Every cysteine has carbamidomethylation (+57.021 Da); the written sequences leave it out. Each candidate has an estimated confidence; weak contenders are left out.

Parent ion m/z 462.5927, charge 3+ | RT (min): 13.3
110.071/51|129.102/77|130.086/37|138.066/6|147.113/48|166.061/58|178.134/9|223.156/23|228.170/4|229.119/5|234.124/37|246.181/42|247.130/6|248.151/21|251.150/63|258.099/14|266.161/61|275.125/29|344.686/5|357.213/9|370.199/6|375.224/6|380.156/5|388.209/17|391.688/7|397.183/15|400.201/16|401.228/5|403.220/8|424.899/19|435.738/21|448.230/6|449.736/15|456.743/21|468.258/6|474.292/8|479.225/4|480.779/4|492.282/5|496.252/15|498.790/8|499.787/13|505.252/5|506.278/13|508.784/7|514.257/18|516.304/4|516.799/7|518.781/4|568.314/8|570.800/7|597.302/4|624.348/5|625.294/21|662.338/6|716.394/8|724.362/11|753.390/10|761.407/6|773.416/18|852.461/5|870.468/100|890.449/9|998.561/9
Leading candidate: IHHKPGGGQVEVK (prob. 0.99)
Modified residues: none
Molecular formula: C61H100N20O17
Theoretical neutral mass: 1384.7575 Da
Protein: Microtubule-associated protein tau (MAPT, P10636)
Species: Homo sapiens
What each peak is: [(147.113, "y_1"), (246.181, "y_2"), (375.224, "y_3"), (474.292, "y_4"), (716.394, "y_7"), (773.416, "y_8"), (870.468, "y_9"), (435.738, "y_9^2+"), (998.561, "y_10"), (499.787, "y_10^2+"), (568.314, "y_11^2+"), (424.899, "y_12^3+"), (251.150, "b_2"), (388.209, "b_3"), (516.304, "b_4"), (456.743, "b_9^2+"), (506.278, "b_10^2+"), (570.800, "b_11^2+"), (129.102, "y_1-H2O"), (130.086, "y_1-NH3"), (228.170, "y_2-H2O"), (357.213, "y_3-H2O"), (852.461, "y_9-H2O"), (370.199, "b_3-H2O"), (448.230, "b_9-NH3^2+"), (223.156, "a_2"), (229.119, "internal VE"), (247.130, "internal HH-CO"), (266.161, "internal HK"), (275.125, "internal HH"), (397.183, "internal PGGGQ"), (403.220, "internal HHK"), (496.252, "internal PGGGQV"), (110.071, "immonium H")]

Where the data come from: Sample source (organism): Homo sapiens. Conditions of this sample: clinical group: histologically normal; time: adult; material: frontal cortex; extract: basic reversed-phase peptide fractionation; method: basic reversed-phase fractionation, LTQ Orbitrap Elite; fraction: 18. Precursors were fragmented using HCD.